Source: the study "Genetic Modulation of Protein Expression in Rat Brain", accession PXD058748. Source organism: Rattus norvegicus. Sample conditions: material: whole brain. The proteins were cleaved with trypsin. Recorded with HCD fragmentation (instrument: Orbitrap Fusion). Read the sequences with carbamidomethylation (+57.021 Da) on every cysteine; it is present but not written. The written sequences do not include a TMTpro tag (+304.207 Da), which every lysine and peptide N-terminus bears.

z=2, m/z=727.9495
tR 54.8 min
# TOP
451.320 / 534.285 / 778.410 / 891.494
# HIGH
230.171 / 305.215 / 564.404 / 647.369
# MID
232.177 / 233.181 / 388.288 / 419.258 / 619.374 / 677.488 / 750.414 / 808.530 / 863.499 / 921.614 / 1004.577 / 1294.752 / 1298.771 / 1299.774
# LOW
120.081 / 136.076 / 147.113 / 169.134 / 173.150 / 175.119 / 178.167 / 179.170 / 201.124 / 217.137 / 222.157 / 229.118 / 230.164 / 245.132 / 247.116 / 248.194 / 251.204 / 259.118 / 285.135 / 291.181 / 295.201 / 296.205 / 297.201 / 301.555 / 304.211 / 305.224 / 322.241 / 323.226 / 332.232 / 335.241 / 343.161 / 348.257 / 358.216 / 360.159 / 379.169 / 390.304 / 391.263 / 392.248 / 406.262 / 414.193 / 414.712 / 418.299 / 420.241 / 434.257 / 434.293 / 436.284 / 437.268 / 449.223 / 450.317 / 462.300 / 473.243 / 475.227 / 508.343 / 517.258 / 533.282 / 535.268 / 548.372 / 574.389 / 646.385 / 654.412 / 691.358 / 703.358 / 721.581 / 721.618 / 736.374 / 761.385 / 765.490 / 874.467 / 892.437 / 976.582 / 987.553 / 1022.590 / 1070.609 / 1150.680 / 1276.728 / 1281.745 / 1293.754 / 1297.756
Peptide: NDIMLIK (prob. 70%) / NDLMLIK (prob. 10%) / NDIMLLK (prob. 10%) / NDLMLLK (prob. 10%)
Measured neutral mass: 1453.884 Da
Peak annotations (first sequence): 451.320 y1, 564.404 y2, 677.488 y3, 808.530 y4, 921.614 y5, 419.258 b1, 534.285 b2, 647.369 b3, 778.410 b4, 891.494 b5, 1004.577 b6, 434.293 y1-NH3, 517.258 b2-NH3, 761.385 b4-NH3, 874.467 b5-NH3, 987.553 b6-NH3, 391.263 a1, 619.374 a3, 750.414 a4, 863.499 a5, 976.582 a6, 201.124 int. DI-CO, 217.137 int. IM-CO, 229.118 int. DI, 245.132 int. IM, 358.216 int. IML, 360.159 int. DIM, 473.243 int. DIML, 305.215 tag ion